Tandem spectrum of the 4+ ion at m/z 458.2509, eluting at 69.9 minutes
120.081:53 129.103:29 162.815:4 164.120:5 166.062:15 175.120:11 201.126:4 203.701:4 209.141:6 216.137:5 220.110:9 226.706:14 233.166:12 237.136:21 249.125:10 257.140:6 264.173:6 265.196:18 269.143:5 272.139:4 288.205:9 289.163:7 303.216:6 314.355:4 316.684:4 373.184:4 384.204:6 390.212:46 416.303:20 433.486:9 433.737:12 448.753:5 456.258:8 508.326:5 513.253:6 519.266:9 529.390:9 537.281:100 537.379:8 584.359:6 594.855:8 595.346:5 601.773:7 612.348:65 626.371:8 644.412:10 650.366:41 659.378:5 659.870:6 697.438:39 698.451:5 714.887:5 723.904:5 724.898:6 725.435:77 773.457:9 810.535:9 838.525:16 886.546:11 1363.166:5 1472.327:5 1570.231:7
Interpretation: VHFEESSKLEDLLRK (99%)
Error: +3.4 ppm; Share of listed intensity explained: 33%; Cleavages seen: 11 of 14; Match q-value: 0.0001; Protein match: X-ray repair cross-complementing protein 6 (XRCC6, P12956); Position in protein: 231-245; Observed mass: 1828.974 Da
Matched peaks: 120.081 = imm(F); 129.103 = y1-H2O+; 209.141 = a2+; 237.136 = b2+; 265.196 = y4++; 303.216 = y2+; 384.204 = b3+; 416.303 = y3+; 433.486 = y14++++; 433.737 = y14++++ isotope; 513.253 = b4+; 529.390 = y4+; 594.855 = y10++; 644.412 = y5+; 650.366 = y11-H2O++; 659.378 = y11++; 714.887 = y12-H2O++; 723.904 = y12++; 773.457 = y6+; 886.546 = y7+
Looks chimeric with: LRGEVGLLFTNR [z=3] - 175.120 = y1+; 289.163 = y2+; 390.212 = y3+; 456.258 = b4+; 537.281 = y4+; 612.348 = b6+; 725.435 = b7+; 838.525 = b8+

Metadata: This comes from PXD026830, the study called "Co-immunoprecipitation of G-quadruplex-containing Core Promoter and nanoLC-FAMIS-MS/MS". The sample is from Homo sapiens. Experimental condition: strain: HEK293T; material: nuclear extract; extract: pull-down with biotinylated G4-containing core promoter DNA; treatment: vehicle (DMSO). The protein sample was treated with trypsin for digestion. Instrument = Orbitrap Exploris 480; fragmentation = HCD.